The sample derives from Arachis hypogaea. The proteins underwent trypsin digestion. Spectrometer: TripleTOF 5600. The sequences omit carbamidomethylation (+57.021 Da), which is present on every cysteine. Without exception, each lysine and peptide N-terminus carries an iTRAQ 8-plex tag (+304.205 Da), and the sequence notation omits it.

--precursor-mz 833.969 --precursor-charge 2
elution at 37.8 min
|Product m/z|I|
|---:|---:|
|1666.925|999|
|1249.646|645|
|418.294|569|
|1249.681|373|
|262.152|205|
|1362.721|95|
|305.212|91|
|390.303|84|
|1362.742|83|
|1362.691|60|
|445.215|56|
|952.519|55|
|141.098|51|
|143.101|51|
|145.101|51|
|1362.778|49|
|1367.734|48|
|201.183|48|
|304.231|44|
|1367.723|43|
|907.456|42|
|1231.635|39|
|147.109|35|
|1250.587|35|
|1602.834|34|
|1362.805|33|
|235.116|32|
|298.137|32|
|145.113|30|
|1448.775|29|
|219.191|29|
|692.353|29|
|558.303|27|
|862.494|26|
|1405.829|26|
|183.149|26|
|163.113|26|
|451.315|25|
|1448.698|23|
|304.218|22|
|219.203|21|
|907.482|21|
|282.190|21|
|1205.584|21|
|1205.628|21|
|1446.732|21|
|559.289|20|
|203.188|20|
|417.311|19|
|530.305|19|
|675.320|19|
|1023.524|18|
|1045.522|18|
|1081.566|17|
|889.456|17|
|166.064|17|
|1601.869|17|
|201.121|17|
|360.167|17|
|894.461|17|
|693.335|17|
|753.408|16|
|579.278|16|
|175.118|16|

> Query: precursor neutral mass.
Multiplying (m/z − 1.00728) by 2 gives a neutral mass of 1665.923 Da.

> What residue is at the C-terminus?
Arginine (R).

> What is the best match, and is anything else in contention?
LPAEFILTTDSR
Certainty: almost certain

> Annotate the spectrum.
175.118 -> y1 +R; 262.152 -> y2 +S; 579.278 -> y5 +TTD; 692.353 -> y6 +L; 952.519 -> y8 +FI; 1081.566 -> y9 +E; 1249.646 -> y11 +PA; 418.294 -> b1 +L; 862.494 -> b5; 675.320 -> y6-NH3; 1231.635 -> y11-H2O; 390.303 -> a1; 305.212 -> whole tag

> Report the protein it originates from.
Purple acid phosphatase (Ahy_A08g040208, A0A445BYH7), residues 666 to 677 (not unique: other genes encoding it, 1).

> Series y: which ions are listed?
y1, y2, y5, y6, y8, y9 and y11.